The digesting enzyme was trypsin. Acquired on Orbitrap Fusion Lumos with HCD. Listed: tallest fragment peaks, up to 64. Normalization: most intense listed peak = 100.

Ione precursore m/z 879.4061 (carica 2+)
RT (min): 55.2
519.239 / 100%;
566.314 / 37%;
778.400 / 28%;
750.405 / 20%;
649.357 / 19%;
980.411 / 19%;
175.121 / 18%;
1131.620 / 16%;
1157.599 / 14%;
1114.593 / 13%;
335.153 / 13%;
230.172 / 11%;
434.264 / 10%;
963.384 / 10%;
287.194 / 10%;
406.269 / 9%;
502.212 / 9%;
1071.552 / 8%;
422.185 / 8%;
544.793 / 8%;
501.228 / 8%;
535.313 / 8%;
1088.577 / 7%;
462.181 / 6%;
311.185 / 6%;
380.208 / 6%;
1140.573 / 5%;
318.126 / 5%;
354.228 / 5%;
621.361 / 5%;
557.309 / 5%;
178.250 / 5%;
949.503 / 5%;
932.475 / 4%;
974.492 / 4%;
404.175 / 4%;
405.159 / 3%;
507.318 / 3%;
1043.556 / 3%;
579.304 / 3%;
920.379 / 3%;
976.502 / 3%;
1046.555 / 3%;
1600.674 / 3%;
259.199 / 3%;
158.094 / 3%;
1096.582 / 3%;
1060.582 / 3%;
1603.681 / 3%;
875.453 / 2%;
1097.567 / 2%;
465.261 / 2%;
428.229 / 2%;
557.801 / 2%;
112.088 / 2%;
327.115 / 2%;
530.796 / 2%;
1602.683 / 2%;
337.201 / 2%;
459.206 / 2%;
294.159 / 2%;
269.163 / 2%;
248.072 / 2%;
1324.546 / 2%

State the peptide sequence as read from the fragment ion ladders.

The precursor sits at m/z 879.4061 with charge 2+, so the neutral mass is 1756.798 Da.

y ladder as read from the C-terminus, with water plus a proton (19.018) as the base:
y1 175.121: +156.103 = R
y2 335.153: +160.032 = C(+57.02)
y3 422.185: +87.032 = S
y4 519.239: +97.054 = P
y 980.411: +461.172 = a gap, left open
y 1324.546: +344.135 = a gap, left open
What is left from the last y ion to MH+: 433.26 = a mass that would fit F + G, after taking off the terminal +229.16

b fragments, read from the N-terminus, starting with one proton (1.007):
b1 287.194: +286.187 = G with the terminal +229.16
b2 434.264: +147.070 = F
b3 535.313: +101.049 = T
b4 649.357: +114.044 = N
b5 778.400: +129.043 = E
b6 875.453: +97.053 = P
b7 932.475: +57.022 = G
b8 1088.577: +156.102 = R

Joining the ladders at b 1088.577 and y 519.239: 151.00 = C(+47.98)

This spectrum was matched to [+229.1629]-GFTNEPGRC[+47.9847]PSC[+57.0215]R, which has a computed mass of 1756.782 Da.

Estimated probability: 0.90
Peak labels:
* 112.088 = imm(R-NH3)
* 158.094 = y1-NH3
* 175.121 = y1
* 230.172 = whole tag
* 248.072 = SC[+57.0215] internal
* 259.199 = a1
* 287.194 = b1
* 311.185 = PGR internal
* 318.126 = y2-NH3
* 335.153 = y2
* 404.175 = y3-H2O
* 405.159 = y3-NH3
* 406.269 = a2
* 422.185 = y3
* 434.264 = b2
* 462.181 = PGRC[+47.9847] internal
* 501.228 = y4-H2O
* 502.212 = y4-NH3
* 507.318 = a3
* 519.239 = y4
* 535.313 = b3
* 544.793 = b8 2+
* 621.361 = a4
* 649.357 = b4
* 750.405 = a5
* 778.400 = b5
* 875.453 = b6
* 932.475 = b7
* 963.384 = y8-NH3
* 980.411 = y8
* 1060.582 = a8
* 1071.552 = b8-NH3
* 1088.577 = b8
* 1324.546 = y11